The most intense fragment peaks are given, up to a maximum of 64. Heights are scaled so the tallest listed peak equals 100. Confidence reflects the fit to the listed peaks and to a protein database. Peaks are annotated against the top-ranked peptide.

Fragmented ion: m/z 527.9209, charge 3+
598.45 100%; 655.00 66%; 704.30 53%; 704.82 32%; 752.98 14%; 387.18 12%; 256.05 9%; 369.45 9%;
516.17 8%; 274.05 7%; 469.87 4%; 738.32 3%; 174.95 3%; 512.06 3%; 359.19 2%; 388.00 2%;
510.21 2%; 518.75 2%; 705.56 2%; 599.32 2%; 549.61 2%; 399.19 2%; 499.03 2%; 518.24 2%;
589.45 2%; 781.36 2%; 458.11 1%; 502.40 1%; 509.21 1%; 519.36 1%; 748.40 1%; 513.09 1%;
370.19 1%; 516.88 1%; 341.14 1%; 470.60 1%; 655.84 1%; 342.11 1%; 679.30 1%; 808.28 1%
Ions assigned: 738.32 is y6, 598.45 is y11++, 655.00 is y12++ +L, 704.30 is y13++ +V, 174.95 is b2 +SS, 274.05 is b3 +V, 387.18 is b4 +L, 512.06 is y9-H2O++, 256.05 is b3-H2O, 359.19 is a4, 369.45 is y6++ or b4-H2O, 388.00 is b4 isotope
Candidates, best first:
- SSVLPGCAEPWNHGK (0.99)
Elemental formula: C69H104N20O21S; Matched intensity: 75%; Backbone bonds with an ion: 4 of 14; From protein: Immunoglobulin heavy constant alpha 1 (IGHA1, P01876); Protein positions: 186-200; Measured neutral mass: 1580.741 Da; Specificity: one end was not made by the enzyme

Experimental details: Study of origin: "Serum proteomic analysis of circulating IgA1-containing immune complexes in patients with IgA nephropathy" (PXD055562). This one is from Homo sapiens. Proteolytic enzyme: trypsin. For these measurements the instrument was LTQ Orbitrap Velos. The fragment scans are low resolution (about ±0.5 m/z).